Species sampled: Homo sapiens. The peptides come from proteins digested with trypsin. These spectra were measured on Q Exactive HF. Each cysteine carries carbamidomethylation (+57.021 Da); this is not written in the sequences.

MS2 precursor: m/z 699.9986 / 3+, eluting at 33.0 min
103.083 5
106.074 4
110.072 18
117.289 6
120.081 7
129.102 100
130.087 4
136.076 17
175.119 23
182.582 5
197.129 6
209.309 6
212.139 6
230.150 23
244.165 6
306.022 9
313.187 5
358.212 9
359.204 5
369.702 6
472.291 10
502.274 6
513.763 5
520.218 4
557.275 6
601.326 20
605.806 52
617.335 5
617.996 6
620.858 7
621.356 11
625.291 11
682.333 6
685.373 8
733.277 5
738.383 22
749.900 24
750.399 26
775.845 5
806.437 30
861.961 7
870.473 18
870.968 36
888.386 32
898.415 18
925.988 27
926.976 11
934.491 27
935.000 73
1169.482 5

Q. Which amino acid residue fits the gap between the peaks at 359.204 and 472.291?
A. They sit 113.087 apart, and that matches leucine or isoleucine (L/I) (residue mass 113.084).

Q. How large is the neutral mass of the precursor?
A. With 1.00728 as the proton mass, (m/z − 1.00728) × 3 = 2096.974 Da.

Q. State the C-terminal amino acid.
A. That is arginine (R).

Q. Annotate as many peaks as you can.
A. 110.072 immonium H | 175.119 y1 | 197.129 a2 | 313.187 int(PSK) | 359.204 y3 | 369.702 y6++ | 472.291 y4 | 513.763 y8++ | 557.275 y9++ | 601.326 y5 | 605.806 y10++ | 625.291 y16+++ | 738.383 y6 | 775.845 y13-H2O++ | 888.386 b8 | 898.415 y7

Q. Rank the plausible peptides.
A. {"[-17.0265]-QLPAHDQDPSKCHELSPR": "almost certain"}